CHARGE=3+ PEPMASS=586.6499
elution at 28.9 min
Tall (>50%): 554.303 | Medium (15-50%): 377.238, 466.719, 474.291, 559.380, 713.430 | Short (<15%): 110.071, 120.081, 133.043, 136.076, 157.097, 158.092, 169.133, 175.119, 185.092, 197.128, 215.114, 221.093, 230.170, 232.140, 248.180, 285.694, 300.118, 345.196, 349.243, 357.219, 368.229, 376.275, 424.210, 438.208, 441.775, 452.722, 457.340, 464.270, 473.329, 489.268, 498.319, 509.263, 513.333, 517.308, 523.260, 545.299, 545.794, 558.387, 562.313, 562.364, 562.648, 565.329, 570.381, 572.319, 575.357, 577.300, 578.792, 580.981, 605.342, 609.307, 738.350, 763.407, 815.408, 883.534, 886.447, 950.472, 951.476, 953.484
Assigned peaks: 175.119 y1, 232.140 y2, 517.308 y5, 713.430 y7, 357.219 y7²⁺, 883.534 y9, 609.307 b3, 738.350 b4, 438.208 b5²⁺, 466.719 b6²⁺, 523.260 b7²⁺, 158.092 y1-NH3, 215.114 y2-NH3, 580.981 p-NH3³⁺, 110.071 immonium H, 136.076 immonium Y, 230.170 tag ion
Ranked matches:
#1 (tmt)-YSEEHGLPVTIAGR	0.99
Monoisotopic mass: 1756.9311 Da | Error: -1.8 ppm | Bonds covered: 8 of 13 | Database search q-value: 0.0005

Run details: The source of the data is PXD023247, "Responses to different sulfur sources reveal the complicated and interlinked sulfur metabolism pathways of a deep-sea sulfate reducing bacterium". The sample was obtained from Oceanidesulfovibrio marinus. Sample details: run type: fraction series; strain: CS1; material: cells. The proteins were cleaved with trypsin. Acquired on Q Exactive Plus with HCD.